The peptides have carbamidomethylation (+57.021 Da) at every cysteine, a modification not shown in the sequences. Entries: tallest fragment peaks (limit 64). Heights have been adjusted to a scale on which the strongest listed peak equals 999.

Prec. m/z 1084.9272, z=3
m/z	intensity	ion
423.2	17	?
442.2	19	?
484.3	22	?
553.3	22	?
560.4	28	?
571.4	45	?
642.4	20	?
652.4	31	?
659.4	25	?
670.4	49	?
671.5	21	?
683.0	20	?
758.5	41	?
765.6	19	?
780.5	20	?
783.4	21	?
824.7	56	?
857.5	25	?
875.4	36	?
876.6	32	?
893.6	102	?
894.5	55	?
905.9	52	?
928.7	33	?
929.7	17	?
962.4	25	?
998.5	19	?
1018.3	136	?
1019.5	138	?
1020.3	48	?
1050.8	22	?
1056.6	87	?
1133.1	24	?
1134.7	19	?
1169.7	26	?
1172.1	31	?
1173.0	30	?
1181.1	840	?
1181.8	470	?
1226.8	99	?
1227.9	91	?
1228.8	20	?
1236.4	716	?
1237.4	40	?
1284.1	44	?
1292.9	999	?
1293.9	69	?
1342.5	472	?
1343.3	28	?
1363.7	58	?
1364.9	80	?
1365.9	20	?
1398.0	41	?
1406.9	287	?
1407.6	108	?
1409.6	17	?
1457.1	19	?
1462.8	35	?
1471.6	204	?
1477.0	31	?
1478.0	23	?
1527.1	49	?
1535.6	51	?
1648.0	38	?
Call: unknown

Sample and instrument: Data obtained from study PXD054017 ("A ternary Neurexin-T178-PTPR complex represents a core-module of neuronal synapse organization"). The study's record names Mus musculus and Rattus norvegicus. Sample details: material: brain membrane fraction; genotype: NRX3 knockout; treatment: affinity purification with anti-NRX3; method: Orbitrap Elite, CID top10. Proteins were digested with trypsin. Dissociation method: CID. Fragment tolerance: 0.5 m/z.